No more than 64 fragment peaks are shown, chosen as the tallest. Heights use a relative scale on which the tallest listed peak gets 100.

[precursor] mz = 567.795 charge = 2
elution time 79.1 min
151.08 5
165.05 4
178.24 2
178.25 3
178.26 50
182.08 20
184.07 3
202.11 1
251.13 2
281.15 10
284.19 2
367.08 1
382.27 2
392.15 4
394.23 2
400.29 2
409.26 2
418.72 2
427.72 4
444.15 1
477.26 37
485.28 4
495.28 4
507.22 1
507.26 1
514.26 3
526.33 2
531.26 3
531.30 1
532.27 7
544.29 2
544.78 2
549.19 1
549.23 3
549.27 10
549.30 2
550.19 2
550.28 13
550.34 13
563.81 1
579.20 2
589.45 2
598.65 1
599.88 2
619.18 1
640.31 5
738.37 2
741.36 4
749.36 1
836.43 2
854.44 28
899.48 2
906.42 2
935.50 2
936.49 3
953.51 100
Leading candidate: PIWNETLVY (confident)
Modified residues: none
Monoisotopic mass: 1133.5757 Da
Intensity explained: 46%
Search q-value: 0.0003
From protein: Rabphilin-3A (RPH3A, Q9Y2J0)
Order taken from the database: P1-W3, N4-E5
Annotated peaks: y1 182.08, y2 281.15, y3 394.23, y4 495.28, b5 640.31, y6 738.37, b6 741.36, b7-H2O 836.43, b7 854.44, b8-H2O 935.50, b8-NH3 936.49, b8 953.51

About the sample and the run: Species: Homo sapiens. Experimental condition: material: brain tumor tissue; clinical group: medulloblastoma; extract: HLA class I immunoprecipitation (W6/32). Protease: none. Instrument used: Orbitrap Fusion Lumos. Fragmentation used: CID.